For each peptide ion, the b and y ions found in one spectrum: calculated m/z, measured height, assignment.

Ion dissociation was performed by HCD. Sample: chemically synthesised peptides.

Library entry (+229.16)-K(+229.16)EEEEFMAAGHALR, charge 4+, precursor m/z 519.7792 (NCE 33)
175.119|30 (y1+)
248.653|20 (y4++)
277.164|12 (y5++)
288.203|10 (y2+)
294.218|4 (b1++)
312.682|10 (y6++)
348.201|10 (y7++)
358.739|3 (b2++)
359.240|24 (y3+)
413.721|2 (y8++)
423.260|8 (b3++)
487.782|16 (b4++)
496.299|18 (y4+)
552.303|84 (b5++)
553.320|49 (y5+)
624.358|36 (y6+)
625.837|100 (b6++)
691.357|41 (b7++)
695.395|34 (y7+)
726.876|30 (b8++)
762.394|7 (b9++)
790.905|9 (b10++)
826.435|6 (y8+)
1250.667|3 (b6+)

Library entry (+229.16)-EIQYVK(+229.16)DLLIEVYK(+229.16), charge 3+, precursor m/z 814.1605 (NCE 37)
359.213|23 (b1+)
376.276|23 (y1+)
472.297|14 (b2+)
539.339|36 (y2+)
600.355|18 (b3+)
610.376|9 (b6++)
638.407|27 (y3+)
667.890|100 (b7++)
724.432|55 (b8++)
763.419|14 (b4+)
767.450|45 (y4+)
780.974|68 (b9++)
789.997|9 (y9++)
837.516|32 (b10++)
839.531|9 (y10++)
862.487|14 (b5+)
880.534|36 (y5+)
902.037|41 (b11++)
921.063|9 (y11++)
951.571|23 (b12++)
985.092|14 (y12++)
993.618|18 (y6+)
1033.103|5 (b13++)
1041.634|14 (y13++)
1106.702|32 (y7+)
1221.729|9 (y8+)

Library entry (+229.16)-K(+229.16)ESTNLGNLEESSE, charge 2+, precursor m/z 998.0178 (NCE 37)
148.060|11 (y1+)
235.092|14 (y2+)
322.124|3 (y3+)
451.167|1 (y4+)
587.428|14 (b1+)
594.853|41 (b7++)
651.875|100 (b8++)
708.417|20 (b9++)
716.471|8 (b2+)
772.938|17 (b10++)
803.503|4 (b3+)
837.459|6 (b11++)
880.975|1 (b12++)
904.550|3 (b4+)
1018.593|15 (b5+)
1131.677|5 (b6+)
1188.699|4 (b7+)
1302.742|8 (b8+)
1415.826|1 (b9+)

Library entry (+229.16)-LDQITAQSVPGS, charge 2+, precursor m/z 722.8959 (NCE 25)
260.124|100 (y3+)
699.424|10 (b4+)
800.472|5 (b5+)
871.509|10 (b6+)
999.567|5 (b7+)
1086.599|10 (b8+)
1185.668|40 (b9+)